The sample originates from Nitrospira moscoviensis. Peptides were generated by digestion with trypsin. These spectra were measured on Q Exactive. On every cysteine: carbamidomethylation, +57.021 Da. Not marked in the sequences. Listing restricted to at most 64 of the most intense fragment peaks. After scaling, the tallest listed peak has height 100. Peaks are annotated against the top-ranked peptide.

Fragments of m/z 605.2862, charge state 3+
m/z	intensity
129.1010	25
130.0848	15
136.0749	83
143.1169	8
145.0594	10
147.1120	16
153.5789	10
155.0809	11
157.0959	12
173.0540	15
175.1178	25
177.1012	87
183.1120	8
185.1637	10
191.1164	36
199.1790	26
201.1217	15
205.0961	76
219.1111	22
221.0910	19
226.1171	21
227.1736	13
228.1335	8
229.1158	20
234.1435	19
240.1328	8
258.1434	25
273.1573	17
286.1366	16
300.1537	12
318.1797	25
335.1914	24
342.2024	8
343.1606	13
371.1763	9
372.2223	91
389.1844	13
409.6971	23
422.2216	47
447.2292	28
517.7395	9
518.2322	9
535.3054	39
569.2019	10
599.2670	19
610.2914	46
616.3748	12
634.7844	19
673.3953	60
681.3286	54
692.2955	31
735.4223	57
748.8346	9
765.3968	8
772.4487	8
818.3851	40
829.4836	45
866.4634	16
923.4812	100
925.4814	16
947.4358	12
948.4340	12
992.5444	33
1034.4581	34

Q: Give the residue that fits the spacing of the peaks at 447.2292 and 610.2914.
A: Observed 163.0622, residue mass 163.0633, matched to tyrosine (Y).

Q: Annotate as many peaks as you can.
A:
175.1178: y1
447.2292: y5
610.2914: y6
681.3286: y7
818.3851: y8
409.6971: y8²⁺
947.4358: y9
1034.4581: y10
517.7395: y10²⁺
599.2670: y11²⁺
634.7844: y12²⁺
692.2955: y13²⁺
748.8346: y14²⁺
205.0961: b2
318.1797: b3
177.1012: a2
300.1537: internal IDA
342.2024: internal LID
136.0749: imm Y
948.4340: y9+i

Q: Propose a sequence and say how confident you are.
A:
  GFLIDAYSEHAYGGTGR [confident, 99%]